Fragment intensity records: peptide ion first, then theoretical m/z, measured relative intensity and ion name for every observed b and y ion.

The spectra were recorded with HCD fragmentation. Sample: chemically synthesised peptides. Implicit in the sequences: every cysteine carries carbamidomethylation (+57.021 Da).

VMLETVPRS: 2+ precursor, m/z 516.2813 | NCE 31
106.0499(2%) (y1)
231.1162(54%) (b2)
262.1510(1%) (y2)
344.2002(7%) (b3)
359.2037(22%) (y3)
401.2269(4%) (y7 2+)
458.2722(14%) (y4)
466.7471(3%) (y8 2+)
473.2428(2%) (b4)
559.3198(60%) (y5)
688.3624(62%) (y6)
801.4465(100%) (y7)
932.4870(13%) (y8)

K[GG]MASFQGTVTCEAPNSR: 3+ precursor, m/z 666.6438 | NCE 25
175.1190(5%) (y1)
237.1270(8%) (y4 2+)
374.1856(13%) (b2)
404.1945(6%) (b6 2+)
417.1822(9%) (y7 2+)
432.7053(4%) (b7 2+)
445.2228(6%) (b3)
467.7060(23%) (y8 2+)
473.2467(76%) (y4)
483.2291(16%) (b8 2+)
517.2402(5%) (y9 2+)
532.2548(5%) (b4)
532.7633(6%) (b9 2+)
544.2838(49%) (y5)
583.2872(14%) (b10 2+)
673.3264(55%) (y6)
679.3232(17%) (b5)
807.3818(16%) (b6)
833.3571(50%) (y7)
864.4033(12%) (b7)
934.4047(100%) (y8)
965.4509(17%) (b8)
1033.4731(17%) (y9)
1064.5193(17%) (b9)
1165.5670(8%) (b10)
1191.5422(5%) (y11)

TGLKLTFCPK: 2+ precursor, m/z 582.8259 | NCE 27
147.1128(5%) (y1)
159.0764(7%) (b2)
244.1656(62%) (y2)
272.1605(12%) (b3)
400.2554(14%) (b4)
404.1962(16%) (y3)
447.2493(52%) (y7 2+)
461.2468(3%) (b8 2+)
503.7914(28%) (y8 2+)
513.3395(29%) (b5)
532.3021(24%) (y9 2+)
551.2646(17%) (y4)
614.3872(9%) (b6)
652.3123(66%) (y5)
761.4556(9%) (b7)
765.3964(100%) (y6)
893.4913(34%) (y7)
921.4863(29%) (b8)
1006.5754(3%) (y8)

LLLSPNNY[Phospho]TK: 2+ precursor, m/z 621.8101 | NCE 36
147.1128(7%) (y1)
227.1754(96%) (b2)
248.1605(5%) (y2)
340.2595(8%) (b3)
408.6680(47%) (y6 2+)
427.2915(2%) (b4)
452.1840(7%) (y7 2+)
491.1902(17%) (y3)
605.2331(26%) (y4)
719.2760(27%) (y5)
816.3287(100%) (y6)
903.3608(50%) (y7)
1016.4448(27%) (y8)
1129.5289(3%) (y9)

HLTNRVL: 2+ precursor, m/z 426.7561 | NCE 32
132.1019(2%) (y1)
251.1503(39%) (b2)
311.6746(9%) (b5 2+)
352.1979(2%) (b3)
361.2088(4%) (b6 2+)
387.2714(3%) (y3)
501.3144(7%) (y4)
602.3621(100%) (y5)
715.4461(74%) (y6)

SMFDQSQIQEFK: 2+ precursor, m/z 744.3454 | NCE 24
147.1128(28%) (y1)
219.0798(63%) (b2)
294.1812(40%) (y2)
366.1482(21%) (b3)
423.2238(38%) (y3)
481.1751(15%) (b4)
551.2824(58%) (y4)
561.7749(6%) (y9 2+)
609.2337(15%) (b5)
635.3091(78%) (y10 2+)
664.3665(36%) (y5)
696.2657(7%) (b6)
700.8294(7%) (y11 2+)
792.4250(34%) (y6)
824.3243(11%) (b7)
879.4570(100%) (y7)
937.4084(22%) (b8)
1007.5156(49%) (y8)
1065.4669(17%) (b9)
1122.5426(99%) (y9)
1194.5095(15%) (b10)
1269.6110(76%) (y10)
1341.5780(7%) (b11)

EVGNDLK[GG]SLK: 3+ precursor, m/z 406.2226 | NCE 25
147.1128(64%) (y1)
229.1183(15%) (b2)
260.1969(19%) (y2)
295.1870(34%) (y4 2+)
347.2289(100%) (y3)
351.7291(18%) (y5 2+)
400.1827(8%) (b4)
409.2425(20%) (y6 2+)
466.2640(51%) (y7 2+)
494.7747(69%) (y8 2+)
544.3090(6%) (y9 2+)
589.3668(94%) (y4)
702.4509(24%) (y5)
817.4778(39%) (y6)

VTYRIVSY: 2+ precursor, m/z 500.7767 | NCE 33
182.0812(74%) (y1)
201.1234(20%) (b2)
260.6476(3%) (b4 2+)
269.1132(59%) (y2)
317.1896(4%) (b5 2+)
368.1816(1%) (y3)
520.2878(29%) (b4)
633.3719(39%) (b5)
637.3668(16%) (y5)
732.4403(49%) (b6)
800.4301(100%) (y6)
819.4723(25%) (b7)
901.4778(88%) (y7)

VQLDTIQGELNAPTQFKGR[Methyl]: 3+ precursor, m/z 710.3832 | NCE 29
189.1346(2%) (y1)
228.1343(83%) (b2)
246.1561(8%) (y2)
341.2183(11%) (b3)
374.2510(5%) (y3)
424.2429(12%) (y7 2+)
456.2453(4%) (b4)
459.7614(6%) (y8 2+)
516.7829(5%) (y9 2+)
521.3195(5%) (y4)
557.2930(4%) (b5)
573.3250(8%) (y10 2+)
637.8462(2%) (y11 2+)
649.3780(2%) (y5)
666.3569(31%) (y12 2+)
670.3770(4%) (b6)
730.3862(39%) (y13 2+)
750.4257(4%) (y6)
786.9283(18%) (y14 2+)
798.4356(2%) (b7)
837.4521(26%) (y15 2+)
847.4785(49%) (y7)
894.9656(48%) (y16 2+)
918.5156(16%) (y8)
942.4967(10%) (b17 2+)
951.5076(100%) (y17 2+)
984.4996(3%) (b9)
1015.5369(8%) (y18 2+)
1032.5585(20%) (y9)
1145.6426(12%) (y10)
1274.6852(3%) (y11)
1331.7067(13%) (y12)
1459.7653(6%) (y13)

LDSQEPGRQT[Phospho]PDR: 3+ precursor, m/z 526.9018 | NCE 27
175.1190(8%) (y1)
229.1183(30%) (b2)
316.1503(4%) (b3)
387.1987(22%) (y3)
503.7269(56%) (y8 2+)
506.2463(4%) (b9 2+)
568.2482(18%) (y9 2+)
632.2775(7%) (y10 2+)
675.7935(100%) (y11 2+)
733.3070(70%) (y12 2+)

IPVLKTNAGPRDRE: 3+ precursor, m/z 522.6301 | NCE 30
211.1441(15%) (b2)
304.1616(4%) (y2)
310.2125(12%) (b3)
508.2494(23%) (y9 2+)
572.2969(46%) (y10 2+)
628.8389(100%) (y11 2+)
678.3731(77%) (y12 2+)
726.8995(54%) (y13 2+)

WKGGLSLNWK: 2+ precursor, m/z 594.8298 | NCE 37
147.1128(22%) (y1)
315.1739(24%) (b6 2+)
333.1921(48%) (y2)
372.2030(4%) (b3)
447.2350(47%) (y3)
501.7902(32%) (y9 2+)
560.3191(15%) (y4)
629.3406(2%) (b6)
647.3511(23%) (y5)
742.4246(2%) (b7)
760.4352(5%) (y6)
817.4567(11%) (y7)
856.4676(11%) (b8)
874.4781(100%) (y8)
1002.5731(14%) (y9)

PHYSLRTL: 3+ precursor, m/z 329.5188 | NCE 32
132.1019(6%) (y1)
233.1496(5%) (y2)
235.1190(100%) (b2)
243.1108(1%) (b4 2+)
377.7034(5%) (b6 2+)
389.2507(50%) (y3)
398.1823(9%) (b3)
485.2143(4%) (b4)
502.3347(22%) (y4)
589.3668(12%) (y5)
752.4301(2%) (y6)

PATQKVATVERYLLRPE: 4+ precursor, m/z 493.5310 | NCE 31
148.0604(2%) (y1)
169.0972(7%) (b2)
245.1132(4%) (y2)
263.6528(3%) (b5 2+)
270.1448(3%) (b3)
313.1870(11%) (b6 2+)
348.7056(3%) (b7 2+)
398.2034(7%) (b4)
473.7771(3%) (y7 2+)
514.2984(2%) (y4)
525.3069(2%) (y13 3+)
526.2984(10%) (b5)
538.2984(5%) (y8 2+)
567.9930(1%) (y14 3+)
587.8326(11%) (y9 2+)
601.6756(15%) (y15 3+)
625.3668(25%) (b6)
638.3564(37%) (y10 2+)
673.8750(100%) (y11 2+)
723.4092(28%) (y12 2+)
787.4567(11%) (y13 2+)
790.4457(1%) (y6)
851.4860(2%) (y14 2+)